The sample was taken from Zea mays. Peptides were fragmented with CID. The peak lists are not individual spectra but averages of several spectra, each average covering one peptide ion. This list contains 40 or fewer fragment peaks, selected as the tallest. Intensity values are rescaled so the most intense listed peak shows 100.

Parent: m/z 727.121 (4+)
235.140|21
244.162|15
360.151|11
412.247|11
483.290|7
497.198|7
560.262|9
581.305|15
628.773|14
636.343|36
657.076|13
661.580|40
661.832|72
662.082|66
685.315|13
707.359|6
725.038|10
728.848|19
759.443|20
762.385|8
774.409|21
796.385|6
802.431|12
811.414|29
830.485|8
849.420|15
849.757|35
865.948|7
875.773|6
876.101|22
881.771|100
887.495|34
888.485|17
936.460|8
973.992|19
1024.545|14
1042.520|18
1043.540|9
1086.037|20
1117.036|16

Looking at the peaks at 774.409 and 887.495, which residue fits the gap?
That is a gap of 113.086, so it matches leucine or isoleucine (L/I) (residue mass 113.084).

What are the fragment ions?
244.162 y2 +PK, 412.247 y4 +PA, 483.290 y5 +A, 774.409 y7 +YQ, 887.495 y8 +I, 1024.545 y9 +H, 581.305 y10^2 +H, 865.948 y15^2, 973.992 y17^2 +SE, 1042.520 y18^2 +H, 1086.037 y19^2 +S, 849.420 y22^3 +DFI, 881.771 y23^3 +P, 661.580 y23^4, 235.140 a2, 360.151 internal PDF, 560.262 internal PDFIS, 661.832 y23^4 isotope, 662.082 y23^4 2nd isotope, 849.757 y22^3 isotope, 888.485 y8 isotope

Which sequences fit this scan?
YVPDFISHSEQSQLLHHIYQAPAPK
Conf.: secure